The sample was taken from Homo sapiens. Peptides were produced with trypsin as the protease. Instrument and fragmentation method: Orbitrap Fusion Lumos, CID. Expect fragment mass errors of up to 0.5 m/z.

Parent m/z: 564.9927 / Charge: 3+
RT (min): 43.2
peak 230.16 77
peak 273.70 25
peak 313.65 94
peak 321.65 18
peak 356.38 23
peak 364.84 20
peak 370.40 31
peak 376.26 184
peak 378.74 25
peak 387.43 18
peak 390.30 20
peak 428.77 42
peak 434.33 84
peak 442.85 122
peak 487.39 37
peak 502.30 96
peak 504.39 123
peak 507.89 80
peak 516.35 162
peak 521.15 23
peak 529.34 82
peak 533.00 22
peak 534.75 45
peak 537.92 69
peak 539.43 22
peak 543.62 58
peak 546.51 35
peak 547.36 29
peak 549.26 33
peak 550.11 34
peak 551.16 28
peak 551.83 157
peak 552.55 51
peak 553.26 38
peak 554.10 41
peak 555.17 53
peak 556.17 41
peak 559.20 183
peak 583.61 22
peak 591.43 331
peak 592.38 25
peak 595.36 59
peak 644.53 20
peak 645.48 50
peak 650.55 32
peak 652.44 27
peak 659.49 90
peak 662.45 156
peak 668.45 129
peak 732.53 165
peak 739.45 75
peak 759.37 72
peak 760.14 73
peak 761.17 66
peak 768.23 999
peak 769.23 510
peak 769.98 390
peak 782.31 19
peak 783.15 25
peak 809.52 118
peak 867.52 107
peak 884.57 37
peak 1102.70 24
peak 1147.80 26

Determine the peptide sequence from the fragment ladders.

Precursor m/z 564.9927 at 3+ works out to 1691.956 Da neutral mass.

Take water plus a proton (19.018) as the start and read the y series from the C-terminus:
y1 376.26: +357.24 = K(+229.16)
y2 504.39: +128.13 = Q
y3 591.43: +87.04 = S
y4 662.45: +71.02 = A
y5 809.52: +147.07 = F
y? 1147.80: +338.28 = a gap, not read here
Spacing between the final y ion and MH+: 545.16 = a mass that would fit C(+57.02) + R, after taking off the terminal +229.16

The b series goes from the N-terminus, and its starting value is a proton (1.007):
b1 390.30: +389.29 = C(+57.02) with the terminal +229.16
b? 884.57: +494.27 = a mass that would fit H + K(+229.16)
b? 1102.70: +218.13 = a mass that would fit A + F, or A + M(+15.99), or M + S
How far from the last b ion to MH+ minus water? 572.25 = a gap, not read here

Between the cleavages of b 390.30 and y 1147.80, by the precursor mass: 155.87 = R

Reading, N- to C-terminus: [+229.1629]-C[+57.0215]R[gap 338.28]FASQK[+229.1629] (unresolved stretches are given as masses).

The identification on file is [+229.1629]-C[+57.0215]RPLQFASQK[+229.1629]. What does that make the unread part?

Gap 338.28 -> PLQ (338.195)
Its calculated mass is 1691.955 Da, and the precursor gives 1691.956.

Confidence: 99%
Peak annotations:
273.70  b(2)^2
376.26  y(1)
378.74  b(4)^2
390.30  b(1)
442.85  b(5)^2
487.39  y(2)-NH3
504.39  y(2)
516.35  b(6)^2
529.34  b(2)-NH3
551.83  b(7)^2
559.20  precursor-H2O^3
591.43  y(3)
592.38  y(3)+i
595.36  b(8)^2
645.48  y(4)-NH3
652.44  y(9)^2
659.49  b(9)^2
662.45  y(4)
739.45  b(4)-NH3
809.52  y(5)
867.52  b(5)-NH3
884.57  b(5)
1102.70  b(7)
1147.80  y(8)